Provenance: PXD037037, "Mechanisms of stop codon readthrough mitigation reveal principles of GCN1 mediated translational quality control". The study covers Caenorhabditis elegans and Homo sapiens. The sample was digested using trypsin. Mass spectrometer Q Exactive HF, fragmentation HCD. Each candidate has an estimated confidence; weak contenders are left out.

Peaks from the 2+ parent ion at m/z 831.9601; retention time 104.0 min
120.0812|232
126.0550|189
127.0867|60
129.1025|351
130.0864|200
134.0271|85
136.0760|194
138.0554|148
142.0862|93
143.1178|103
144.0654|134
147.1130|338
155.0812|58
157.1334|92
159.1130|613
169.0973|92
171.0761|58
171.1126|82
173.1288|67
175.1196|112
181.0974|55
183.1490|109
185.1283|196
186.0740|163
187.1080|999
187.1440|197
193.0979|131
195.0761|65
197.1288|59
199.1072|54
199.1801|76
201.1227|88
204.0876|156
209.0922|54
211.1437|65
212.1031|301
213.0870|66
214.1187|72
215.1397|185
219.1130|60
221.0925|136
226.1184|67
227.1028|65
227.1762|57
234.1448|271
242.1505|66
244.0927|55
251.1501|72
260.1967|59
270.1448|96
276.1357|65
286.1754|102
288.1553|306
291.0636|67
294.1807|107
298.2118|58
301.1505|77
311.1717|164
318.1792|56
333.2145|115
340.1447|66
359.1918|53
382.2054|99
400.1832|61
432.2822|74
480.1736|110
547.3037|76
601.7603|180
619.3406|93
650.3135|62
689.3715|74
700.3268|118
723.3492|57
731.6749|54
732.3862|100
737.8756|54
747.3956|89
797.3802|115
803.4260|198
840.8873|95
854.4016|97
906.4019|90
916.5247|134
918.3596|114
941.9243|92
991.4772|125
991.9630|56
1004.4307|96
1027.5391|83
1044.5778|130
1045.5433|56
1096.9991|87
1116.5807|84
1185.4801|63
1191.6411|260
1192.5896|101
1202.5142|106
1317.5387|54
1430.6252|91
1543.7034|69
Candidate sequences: {"LATK(cm)FQLANADVVSK": "likely"}
Fragment annotation: 129.10 -> y1-H2O | 147.11 -> y1 | 234.14 -> y2 | 1191.64 -> y11 | 120.08 -> imm F | 130.09 -> y1-NH3 | 803.43 -> y8 | 185.13 -> b2 | 916.52 -> y9 | 1044.58 -> y10 | 333.21 -> y3 | 286.18 -> b3 | 732.39 -> y7 | 619.34 -> b5 | 157.13 -> a2 | 747.40 -> b6 | 1027.54 -> b9-H2O | 547.30 -> y5 | 432.28 -> y4 | 689.37 -> y12(2+) | 400.18 -> int NADV | 359.19 -> int ATK(cm)